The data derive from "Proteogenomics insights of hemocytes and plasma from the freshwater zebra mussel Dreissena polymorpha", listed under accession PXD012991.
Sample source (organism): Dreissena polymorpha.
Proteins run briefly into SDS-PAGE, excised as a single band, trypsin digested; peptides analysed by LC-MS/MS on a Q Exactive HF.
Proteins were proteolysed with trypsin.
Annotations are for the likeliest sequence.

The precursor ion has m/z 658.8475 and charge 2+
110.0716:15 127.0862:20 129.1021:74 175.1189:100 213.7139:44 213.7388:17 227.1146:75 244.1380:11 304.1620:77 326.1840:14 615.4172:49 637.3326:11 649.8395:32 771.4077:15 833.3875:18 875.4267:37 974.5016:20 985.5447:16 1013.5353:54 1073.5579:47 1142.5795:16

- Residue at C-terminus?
  Arginine, symbol R.

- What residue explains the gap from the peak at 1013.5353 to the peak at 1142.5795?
  Gap: 129.0442 | Match: glutamate (E) | Residue mass: 129.0426

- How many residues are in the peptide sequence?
  11 residues long.

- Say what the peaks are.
  175.1189 [y1]; 304.1620 [y2]; 875.4267 [y7]; 974.5016 [y8]; 1073.5579 [y9]; 244.1380 [b2]; 771.4077 [b7]; 1013.5353 [b9]; 1142.5795 [b10]; 227.1146 [b2-NH3]; 326.1840 [b3-NH3]; 985.5447 [a9]; 649.8395 [precursor-H2O²⁺]

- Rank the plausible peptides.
  SRVVSQNLEER
Posterior probability: 0.99
Not ruled out: none close

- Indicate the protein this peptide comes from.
  Uncharacterized protein (DPMN_114026, A0A9D4KJ51), residues 174 to 184.

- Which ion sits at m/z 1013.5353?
  You are looking at b9 at m/z 1013.5353, which corresponds to the first 9 residues (SRVVSQNLE), charge 1+.

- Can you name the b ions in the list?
  b2, b7, b9 and b10.